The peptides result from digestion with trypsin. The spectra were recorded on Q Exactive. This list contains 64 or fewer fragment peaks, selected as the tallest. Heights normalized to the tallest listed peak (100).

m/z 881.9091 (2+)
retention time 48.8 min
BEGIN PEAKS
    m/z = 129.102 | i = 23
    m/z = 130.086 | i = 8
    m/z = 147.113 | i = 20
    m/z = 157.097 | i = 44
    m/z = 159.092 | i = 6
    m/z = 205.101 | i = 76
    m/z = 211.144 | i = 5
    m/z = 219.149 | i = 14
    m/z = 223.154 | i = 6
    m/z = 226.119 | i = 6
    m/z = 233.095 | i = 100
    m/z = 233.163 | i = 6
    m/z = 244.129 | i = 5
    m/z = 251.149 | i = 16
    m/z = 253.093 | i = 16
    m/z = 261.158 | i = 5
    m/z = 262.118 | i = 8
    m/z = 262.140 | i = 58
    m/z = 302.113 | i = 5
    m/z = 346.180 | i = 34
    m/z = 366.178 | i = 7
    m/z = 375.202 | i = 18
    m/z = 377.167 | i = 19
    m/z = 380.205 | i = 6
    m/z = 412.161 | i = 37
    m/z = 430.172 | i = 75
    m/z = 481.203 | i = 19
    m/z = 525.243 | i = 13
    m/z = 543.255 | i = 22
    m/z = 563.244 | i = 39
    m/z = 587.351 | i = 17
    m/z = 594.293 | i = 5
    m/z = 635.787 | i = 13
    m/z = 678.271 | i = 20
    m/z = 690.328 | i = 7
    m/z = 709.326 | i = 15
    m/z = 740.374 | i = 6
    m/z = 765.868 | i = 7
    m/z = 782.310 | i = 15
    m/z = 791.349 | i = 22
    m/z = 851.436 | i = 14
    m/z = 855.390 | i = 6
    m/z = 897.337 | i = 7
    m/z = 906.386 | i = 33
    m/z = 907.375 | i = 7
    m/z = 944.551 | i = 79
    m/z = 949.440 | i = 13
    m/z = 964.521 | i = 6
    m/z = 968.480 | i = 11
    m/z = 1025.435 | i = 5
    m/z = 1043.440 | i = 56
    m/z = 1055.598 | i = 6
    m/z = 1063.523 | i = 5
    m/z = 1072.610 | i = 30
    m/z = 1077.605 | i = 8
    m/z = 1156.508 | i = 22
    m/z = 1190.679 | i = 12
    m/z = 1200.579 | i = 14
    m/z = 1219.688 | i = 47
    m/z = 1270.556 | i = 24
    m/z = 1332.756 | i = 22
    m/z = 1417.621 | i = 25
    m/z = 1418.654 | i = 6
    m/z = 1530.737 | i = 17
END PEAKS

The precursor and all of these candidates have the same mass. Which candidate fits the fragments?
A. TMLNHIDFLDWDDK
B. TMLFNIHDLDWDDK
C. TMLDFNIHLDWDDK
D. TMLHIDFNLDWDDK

Answer: B
Number of matched b and y ions: 13 for A, 18 for B, 13 for C and 13 for D.

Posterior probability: 0.99
Peak labels: [(129.10, "y1-H2O"), (130.09, "y1-NH3"), (147.11, "y1"), (159.09, "W immonium"), (205.10, "a2"), (223.15, "internal-IH-CO"), (233.10, "b2"), (233.16, "internal-LF-CO"), (244.13, "y2-H2O"), (251.15, "internal-IH"), (253.09, "internal-HD"), (261.16, "internal-LF"), (262.12, "internal-FN"), (262.14, "y2"), (302.11, "internal-DW"), (346.18, "b3"), (366.18, "internal-IHD"), (375.20, "internal-LFN"), (377.17, "y3"), (481.20, "internal-HDLD"), (563.24, "y4"), (635.79, "y10++"), (678.27, "y5"), (709.33, "y11++"), (765.87, "y12++"), (791.35, "y6"), (906.39, "y7"), (1025.44, "y8-H2O"), (1043.44, "y8"), (1156.51, "y9"), (1200.58, "b10"), (1270.56, "y10"), (1417.62, "y11"), (1530.74, "y12")]
Apparently also in the isolation window: EYHLFQPLFPTITR [z=2] - b3 430.17, b4 543.26, y5 587.35, b5 690.33, y8 944.55, y9 1072.61, y10 1219.69